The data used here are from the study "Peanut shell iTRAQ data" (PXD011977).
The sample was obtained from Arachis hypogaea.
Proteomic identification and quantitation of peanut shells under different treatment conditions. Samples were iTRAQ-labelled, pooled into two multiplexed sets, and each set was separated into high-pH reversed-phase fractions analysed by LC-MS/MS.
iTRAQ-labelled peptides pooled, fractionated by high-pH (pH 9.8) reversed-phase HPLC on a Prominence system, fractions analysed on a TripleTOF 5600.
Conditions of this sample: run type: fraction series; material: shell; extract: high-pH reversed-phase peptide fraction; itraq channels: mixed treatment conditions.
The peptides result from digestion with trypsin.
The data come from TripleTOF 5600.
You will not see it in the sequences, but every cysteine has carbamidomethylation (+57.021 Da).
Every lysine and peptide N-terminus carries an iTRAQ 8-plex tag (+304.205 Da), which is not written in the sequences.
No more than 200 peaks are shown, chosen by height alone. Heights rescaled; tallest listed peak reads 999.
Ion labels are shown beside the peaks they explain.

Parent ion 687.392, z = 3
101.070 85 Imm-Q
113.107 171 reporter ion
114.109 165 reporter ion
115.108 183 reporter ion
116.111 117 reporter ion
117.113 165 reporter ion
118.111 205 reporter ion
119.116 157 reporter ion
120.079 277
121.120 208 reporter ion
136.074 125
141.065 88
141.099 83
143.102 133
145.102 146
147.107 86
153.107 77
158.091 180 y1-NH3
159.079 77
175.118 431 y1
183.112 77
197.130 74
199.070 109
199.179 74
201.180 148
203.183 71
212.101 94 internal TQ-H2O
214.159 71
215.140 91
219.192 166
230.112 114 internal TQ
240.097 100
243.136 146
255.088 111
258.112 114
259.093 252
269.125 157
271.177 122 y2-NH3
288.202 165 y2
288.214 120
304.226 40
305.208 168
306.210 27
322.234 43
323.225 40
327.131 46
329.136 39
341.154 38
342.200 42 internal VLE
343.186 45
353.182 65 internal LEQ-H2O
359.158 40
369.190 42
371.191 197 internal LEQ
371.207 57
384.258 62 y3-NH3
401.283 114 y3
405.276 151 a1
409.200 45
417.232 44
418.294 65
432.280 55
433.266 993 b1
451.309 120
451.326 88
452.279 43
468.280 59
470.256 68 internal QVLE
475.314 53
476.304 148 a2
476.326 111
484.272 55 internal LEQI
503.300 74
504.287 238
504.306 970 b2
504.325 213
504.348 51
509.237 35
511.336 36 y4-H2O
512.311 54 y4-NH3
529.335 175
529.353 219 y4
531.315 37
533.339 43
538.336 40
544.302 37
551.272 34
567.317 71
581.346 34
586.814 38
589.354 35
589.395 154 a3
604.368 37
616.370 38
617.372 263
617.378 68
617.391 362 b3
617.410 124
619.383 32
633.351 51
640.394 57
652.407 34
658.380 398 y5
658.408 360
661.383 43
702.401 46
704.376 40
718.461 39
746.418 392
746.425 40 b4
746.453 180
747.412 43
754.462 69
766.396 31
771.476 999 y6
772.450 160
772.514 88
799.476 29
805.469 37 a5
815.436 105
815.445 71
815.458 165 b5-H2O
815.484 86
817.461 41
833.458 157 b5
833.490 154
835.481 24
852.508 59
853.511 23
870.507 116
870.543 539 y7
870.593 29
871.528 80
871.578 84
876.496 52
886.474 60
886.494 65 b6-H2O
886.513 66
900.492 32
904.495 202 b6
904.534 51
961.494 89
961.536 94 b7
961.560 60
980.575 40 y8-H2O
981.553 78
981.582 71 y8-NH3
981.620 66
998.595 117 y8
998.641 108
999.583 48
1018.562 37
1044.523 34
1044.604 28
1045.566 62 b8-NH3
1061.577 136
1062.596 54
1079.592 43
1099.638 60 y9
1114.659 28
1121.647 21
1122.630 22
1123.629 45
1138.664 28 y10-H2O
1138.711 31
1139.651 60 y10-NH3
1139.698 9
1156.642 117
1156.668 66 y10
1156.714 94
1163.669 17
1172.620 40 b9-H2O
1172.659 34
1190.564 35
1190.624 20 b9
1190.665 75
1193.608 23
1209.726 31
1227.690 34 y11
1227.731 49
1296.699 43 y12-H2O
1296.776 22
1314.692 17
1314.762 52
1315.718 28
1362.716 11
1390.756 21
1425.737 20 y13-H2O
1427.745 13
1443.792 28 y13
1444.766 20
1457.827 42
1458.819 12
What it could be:
1. QAIESAGTQVLEQILR - high, 99%
Calculated mass: 2059.1580 Da
Matched intensity: 48%
Cleavages seen: 15 of 15
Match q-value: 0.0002
Observed mass: 2059.154 Da